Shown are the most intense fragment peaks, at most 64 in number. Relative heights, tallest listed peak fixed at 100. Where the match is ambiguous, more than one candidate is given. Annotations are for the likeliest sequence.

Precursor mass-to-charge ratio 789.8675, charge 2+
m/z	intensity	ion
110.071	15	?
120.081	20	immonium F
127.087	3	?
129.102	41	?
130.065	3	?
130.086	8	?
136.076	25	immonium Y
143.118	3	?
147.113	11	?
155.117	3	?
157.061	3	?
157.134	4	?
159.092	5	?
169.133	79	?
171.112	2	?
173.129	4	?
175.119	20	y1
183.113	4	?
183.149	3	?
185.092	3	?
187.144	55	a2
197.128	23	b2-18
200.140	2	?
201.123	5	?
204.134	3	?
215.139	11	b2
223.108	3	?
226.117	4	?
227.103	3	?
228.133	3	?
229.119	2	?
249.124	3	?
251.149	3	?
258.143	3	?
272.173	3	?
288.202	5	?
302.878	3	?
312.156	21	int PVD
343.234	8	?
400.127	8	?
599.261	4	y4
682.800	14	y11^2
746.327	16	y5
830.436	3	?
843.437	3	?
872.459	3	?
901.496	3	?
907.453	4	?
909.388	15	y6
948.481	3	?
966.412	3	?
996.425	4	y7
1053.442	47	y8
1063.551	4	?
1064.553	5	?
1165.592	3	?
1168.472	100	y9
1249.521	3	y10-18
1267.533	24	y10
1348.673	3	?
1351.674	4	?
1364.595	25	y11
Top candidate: TIPVDGSYFC[Carbamidomethyl]YTR
Assignment confidence: 0.99
Modifications: carbamidomethylation on C10 | Molecular formula: C71H103N17O22S | Theoretical neutral mass: 1577.7184 Da | Mass error: +1.3 ppm | Share of listed intensity explained: 59% | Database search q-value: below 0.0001 | Protein match: Omega-crystallin (DPMN_103498, A0A9D4K2E0) | Residues: 140-152 | Taxon: Dreissena polymorpha | Measured neutral mass: 1577.720 Da | Residues the ladder does not order: T1-I2, C10-T12

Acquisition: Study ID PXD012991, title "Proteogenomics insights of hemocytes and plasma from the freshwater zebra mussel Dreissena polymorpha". The sample comes from Dreissena polymorpha. Proteolysis was carried out with trypsin. For these measurements the instrument was Q Exactive.